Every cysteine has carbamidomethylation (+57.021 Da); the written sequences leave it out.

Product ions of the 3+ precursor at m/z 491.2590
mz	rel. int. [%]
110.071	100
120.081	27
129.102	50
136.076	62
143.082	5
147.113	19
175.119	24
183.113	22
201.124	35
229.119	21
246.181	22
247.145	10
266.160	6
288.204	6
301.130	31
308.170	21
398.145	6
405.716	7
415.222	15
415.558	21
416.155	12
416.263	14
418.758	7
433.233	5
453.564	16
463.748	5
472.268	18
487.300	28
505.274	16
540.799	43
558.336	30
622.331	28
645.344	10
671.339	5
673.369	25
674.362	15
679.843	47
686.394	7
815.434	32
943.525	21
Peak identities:
110.071 imm(H)
136.076 imm(Y)
143.082 int(AA)
175.119 y1
201.124 a2
229.119 b2
266.160 int(HK)
288.204 y2
301.130 int(YH)
415.222 y10^3+
415.558 y10^3+ isotope
416.155 int(DYH)
416.263 y3
453.564 y11^3+
463.748 y8-NH3^2+
472.268 y8^2+
487.300 y4
540.799 y9^2+
558.336 y5
622.331 y10^2+
671.339 y11-NH3^2+
679.843 y11^2+
686.394 y6
815.434 y7
943.525 y8
Rank 1: LDYHKEQAAQLR [firm, 99%]
Modifications: none
Calculated monoisotopic mass: 1470.7579 Da
Backbone bonds with an ion: 11 of 11
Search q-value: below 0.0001
Measured neutral mass: 1470.755 Da

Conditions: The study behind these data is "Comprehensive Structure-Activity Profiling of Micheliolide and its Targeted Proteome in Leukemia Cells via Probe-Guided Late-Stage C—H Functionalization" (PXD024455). Sample organism: Homo sapiens. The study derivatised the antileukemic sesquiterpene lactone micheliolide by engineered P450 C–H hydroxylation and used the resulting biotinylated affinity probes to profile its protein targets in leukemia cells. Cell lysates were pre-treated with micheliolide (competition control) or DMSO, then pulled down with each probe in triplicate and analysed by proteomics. Conditions of this sample: strain: M9-ENL1; material: cell lysate; extract: neutravidin pull-down with biotinylated micheliolide probe. Proteins were subjected to digestion with trypsin. Mass spectrometer: Q Exactive Plus. Fragmentation method: HCD.